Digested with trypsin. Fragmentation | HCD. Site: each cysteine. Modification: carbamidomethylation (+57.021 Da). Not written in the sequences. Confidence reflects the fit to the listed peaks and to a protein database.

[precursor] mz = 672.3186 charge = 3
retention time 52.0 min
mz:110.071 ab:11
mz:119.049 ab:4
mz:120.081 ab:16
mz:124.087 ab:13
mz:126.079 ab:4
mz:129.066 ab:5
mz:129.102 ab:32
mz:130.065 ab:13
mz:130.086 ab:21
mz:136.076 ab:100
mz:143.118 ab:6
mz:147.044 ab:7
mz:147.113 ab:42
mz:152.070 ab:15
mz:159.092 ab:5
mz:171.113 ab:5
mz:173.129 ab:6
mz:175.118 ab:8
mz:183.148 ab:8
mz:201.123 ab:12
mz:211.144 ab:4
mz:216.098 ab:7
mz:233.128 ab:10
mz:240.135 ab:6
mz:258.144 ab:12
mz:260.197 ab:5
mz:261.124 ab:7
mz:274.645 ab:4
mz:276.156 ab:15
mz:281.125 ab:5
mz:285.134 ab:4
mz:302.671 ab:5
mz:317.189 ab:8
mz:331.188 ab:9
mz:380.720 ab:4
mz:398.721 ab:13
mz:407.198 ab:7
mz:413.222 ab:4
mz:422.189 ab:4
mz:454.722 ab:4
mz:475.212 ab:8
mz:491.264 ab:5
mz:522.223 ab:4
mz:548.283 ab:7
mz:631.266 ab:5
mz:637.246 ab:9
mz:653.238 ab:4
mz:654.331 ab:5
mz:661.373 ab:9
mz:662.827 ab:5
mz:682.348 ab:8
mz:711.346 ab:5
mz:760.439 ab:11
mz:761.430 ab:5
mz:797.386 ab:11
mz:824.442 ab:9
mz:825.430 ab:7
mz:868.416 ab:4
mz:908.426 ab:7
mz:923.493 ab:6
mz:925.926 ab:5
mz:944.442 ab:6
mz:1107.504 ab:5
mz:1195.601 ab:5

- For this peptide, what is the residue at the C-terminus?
  Lysine, K.

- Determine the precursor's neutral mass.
  2013.934 Da, which is the difference m/z − 1.00728 multiplied by 3.

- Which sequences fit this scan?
  HFHPLFEYFDYESRK (0.99)

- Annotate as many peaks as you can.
  110.071 imm(H); 120.081 imm(F); 129.102 y1-H2O; 130.086 y1-NH3; 136.076 imm(Y); 147.113 y1; 285.134 b2; 422.189 b3; 454.722 b7++; 682.348 y5; 797.386 y6; 908.426 b7; 925.926 b14-H2O++; 944.442 y7; 1107.504 y8

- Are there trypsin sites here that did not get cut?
  1, namely after R14.

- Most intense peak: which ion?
  The m/z 136.076 peak is imm(Y), meaning the immonium ion of tyrosine.